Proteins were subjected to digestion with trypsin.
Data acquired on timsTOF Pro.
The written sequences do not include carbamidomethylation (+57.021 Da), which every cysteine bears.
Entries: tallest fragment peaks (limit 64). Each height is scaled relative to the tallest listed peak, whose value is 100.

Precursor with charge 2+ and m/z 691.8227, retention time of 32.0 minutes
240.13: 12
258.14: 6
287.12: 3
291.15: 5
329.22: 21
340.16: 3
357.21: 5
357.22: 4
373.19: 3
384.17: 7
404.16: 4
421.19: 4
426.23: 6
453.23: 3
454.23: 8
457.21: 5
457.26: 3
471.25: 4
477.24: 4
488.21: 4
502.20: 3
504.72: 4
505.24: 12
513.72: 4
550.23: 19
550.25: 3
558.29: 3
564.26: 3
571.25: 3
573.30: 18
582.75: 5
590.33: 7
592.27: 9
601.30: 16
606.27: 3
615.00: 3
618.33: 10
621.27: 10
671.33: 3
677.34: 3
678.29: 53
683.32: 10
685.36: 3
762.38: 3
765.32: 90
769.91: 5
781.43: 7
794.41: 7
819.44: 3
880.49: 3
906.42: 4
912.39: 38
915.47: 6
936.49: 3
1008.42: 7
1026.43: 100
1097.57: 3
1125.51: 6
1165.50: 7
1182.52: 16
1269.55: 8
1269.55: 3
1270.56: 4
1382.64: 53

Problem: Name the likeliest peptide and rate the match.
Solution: LSGVNFSGAEMDR, firm, 99%

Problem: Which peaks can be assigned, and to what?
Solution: 421.19 = y3, 550.23 = y4, 621.27 = y5, 678.29 = y6, 765.32 = y7, 912.39 = y8, 1026.43 = y9, 513.72 = y9^2+, 1125.51 = y10, 1182.52 = y11, 1269.55 = y12, 258.14 = b3, 357.22 = b4, 471.25 = b5, 618.33 = b6, 762.38 = b8, 404.16 = y3-NH3, 1008.42 = y9-H2O, 504.72 = y9-H2O^2+, 1165.50 = y11-NH3, 582.75 = y11-H2O^2+, 240.13 = b3-H2O, 454.23 = b5-NH3, 601.30 = b6-NH3, 329.22 = a4, 590.33 = a6, 683.32 = parent-NH3^2+, 1382.64 = parent

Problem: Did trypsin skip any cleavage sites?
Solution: None.

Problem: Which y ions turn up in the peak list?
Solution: y3, y4, y5, y6, y7, y8, y9, y10, y11 and y12.

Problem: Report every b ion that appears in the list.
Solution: b3, b4, b5, b6 and b8.